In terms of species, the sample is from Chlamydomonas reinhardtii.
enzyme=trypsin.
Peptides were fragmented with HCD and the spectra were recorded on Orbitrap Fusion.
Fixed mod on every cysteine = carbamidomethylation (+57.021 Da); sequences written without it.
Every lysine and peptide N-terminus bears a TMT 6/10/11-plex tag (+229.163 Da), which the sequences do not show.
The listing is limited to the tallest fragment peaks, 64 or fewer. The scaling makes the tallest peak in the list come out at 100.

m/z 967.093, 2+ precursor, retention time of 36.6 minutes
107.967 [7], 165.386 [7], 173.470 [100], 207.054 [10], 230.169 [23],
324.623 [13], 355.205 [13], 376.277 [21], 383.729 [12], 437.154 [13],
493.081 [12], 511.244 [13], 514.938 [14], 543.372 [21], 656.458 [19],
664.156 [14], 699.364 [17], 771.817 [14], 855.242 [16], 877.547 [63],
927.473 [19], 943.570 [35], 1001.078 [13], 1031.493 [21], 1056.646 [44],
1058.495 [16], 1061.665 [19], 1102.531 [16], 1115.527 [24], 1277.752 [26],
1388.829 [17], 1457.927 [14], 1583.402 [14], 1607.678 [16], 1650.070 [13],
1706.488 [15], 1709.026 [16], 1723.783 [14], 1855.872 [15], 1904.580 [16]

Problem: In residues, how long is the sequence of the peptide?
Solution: The peptide is 13 residues long.

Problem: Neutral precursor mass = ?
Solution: The calculation (m/z − 1.00728) × 2 returns 1932.171 Da.

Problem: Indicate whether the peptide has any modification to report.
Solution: Nope.

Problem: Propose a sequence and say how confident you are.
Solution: {"VTILSEALPYLQK": "99%"}

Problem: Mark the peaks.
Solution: 230.17 [tag ion], 376.28 [y1], 543.37 [b3], 656.46 [b4], 877.55 [y5], 943.57 [b7], 1056.65 [b8], 1061.67 [y7], 1277.75 [y9]

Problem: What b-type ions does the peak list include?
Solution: b3, b4, b7 and b8.

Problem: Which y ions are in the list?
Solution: y1, y5, y7 and y9.

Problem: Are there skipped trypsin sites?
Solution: None.

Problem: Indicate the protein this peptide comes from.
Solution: acetylglutamate kinase (CHLRE_01g015000v5, A8HPI1), residues 64 to 76.